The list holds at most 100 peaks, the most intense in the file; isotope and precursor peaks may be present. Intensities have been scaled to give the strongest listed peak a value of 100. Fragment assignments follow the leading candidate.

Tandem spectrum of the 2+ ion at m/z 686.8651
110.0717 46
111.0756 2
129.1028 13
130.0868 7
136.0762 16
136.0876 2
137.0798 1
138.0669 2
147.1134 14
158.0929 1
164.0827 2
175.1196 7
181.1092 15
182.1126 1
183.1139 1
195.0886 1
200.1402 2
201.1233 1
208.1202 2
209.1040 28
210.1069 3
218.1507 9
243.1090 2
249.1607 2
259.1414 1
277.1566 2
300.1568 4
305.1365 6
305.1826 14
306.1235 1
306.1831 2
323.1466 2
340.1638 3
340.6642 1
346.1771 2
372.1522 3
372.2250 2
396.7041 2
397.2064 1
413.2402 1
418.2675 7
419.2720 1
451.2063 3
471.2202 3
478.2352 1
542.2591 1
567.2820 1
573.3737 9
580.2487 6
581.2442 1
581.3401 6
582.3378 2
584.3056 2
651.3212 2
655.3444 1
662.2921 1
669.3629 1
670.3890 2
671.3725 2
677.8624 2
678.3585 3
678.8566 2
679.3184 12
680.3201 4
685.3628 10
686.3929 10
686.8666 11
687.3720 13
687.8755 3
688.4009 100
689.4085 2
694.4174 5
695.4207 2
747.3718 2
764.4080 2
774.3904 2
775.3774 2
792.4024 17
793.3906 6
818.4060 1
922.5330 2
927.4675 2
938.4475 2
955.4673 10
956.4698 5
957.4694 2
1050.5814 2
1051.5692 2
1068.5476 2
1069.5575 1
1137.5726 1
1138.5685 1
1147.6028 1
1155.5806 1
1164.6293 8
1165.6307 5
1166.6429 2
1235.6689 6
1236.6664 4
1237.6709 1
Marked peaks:
| m/z | ion |
|---|---|
| 147.1134 | y1 +K |
| 218.1507 | y2 +A |
| 305.1826 | y3 +S |
| 418.2675 | y4 +L |
| 694.4174 | y6 +LY |
| 922.5330 | y8 +EV |
| 1050.5814 | y9 +Q |
| 1164.6293 | y10 +N |
| 1235.6689 | y11 +A |
| 209.1040 | b2 +HA |
| 323.1466 | b3 +N |
| 451.2063 | b4 +Q |
| 580.2487 | b5 +E |
| 679.3184 | b6 +V |
| 340.1638 | b6^2+ |
| 792.4024 | b7 +L |
| 396.7041 | b7^2+ |
| 955.4673 | b8 +Y |
| 478.2352 | b8^2+ |
| 1068.5476 | b9 +L |
| 1155.5806 | b10 +S |
| 129.1028 | y1-18 |
| 130.0868 | y1-17 |
| 200.1402 | y2-18 |
| 201.1233 | y2-17 |
| 1147.6028 | y10-17 |
| 305.1365 | b3-18 |
| 306.1235 | b3-17 |
| 662.2921 | b6-17 |
| 774.3904 | b7-18 |
| 775.3774 | b7-17 |
| 938.4475 | b8-17 |
| 1137.5726 | b10-18 |
| 181.1092 | a2 |
| 651.3212 | a6 |
| 764.4080 | a7 |
| 927.4675 | a8 |
| 677.8624 | prec-18^2+ |
| 678.3585 | prec-17^2+ |
| 686.8666 | prec^2+ |
| 243.1090 | NQ internal |
| 249.1607 | LY-28 internal |
| 277.1566 | LY internal |
| 372.1522 | NQE internal |
| 471.2202 | NQEV internal |
| 110.0717 | immonium H |
| 136.0762 | immonium Y |
| 111.0756 | immonium H isotope |
| 137.0798 | immonium Y isotope |
| 182.1126 | a2 isotope |
| 210.1069 | b2 isotope |
| 306.1831 | y3 isotope |
| 340.6642 | b6^2+ isotope |
| 397.2064 | b7^2+ isotope |
| 419.2720 | y4 isotope |
| 678.8566 | prec-17^2+ isotope |
| 680.3201 | b6 isotope |
| 687.3720 | prec^2+ isotope |
| 687.8755 | prec^2+ 2nd isotope |
| 695.4207 | y6 isotope |
| 956.4698 | b8 isotope |
| 957.4694 | b8 2nd isotope |
| 1069.5575 | b9 isotope |
| 1138.5685 | b10-18 isotope |
| 1165.6307 | y10 isotope |
| 1166.6429 | y10 2nd isotope |
| 1236.6664 | y11 isotope |
| 1237.6709 | y11 2nd isotope |
Interpretation: HANQEVLYLSAK
Assignment confidence: 99%
Modifications: none
Calculated mass: 1371.7147 Da
Precursor error: +0.7 ppm
Bonds covered: 11 of 11
Order not shown by the fragments: none

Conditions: Enzyme: trypsin. Fragmentation technique: HCD.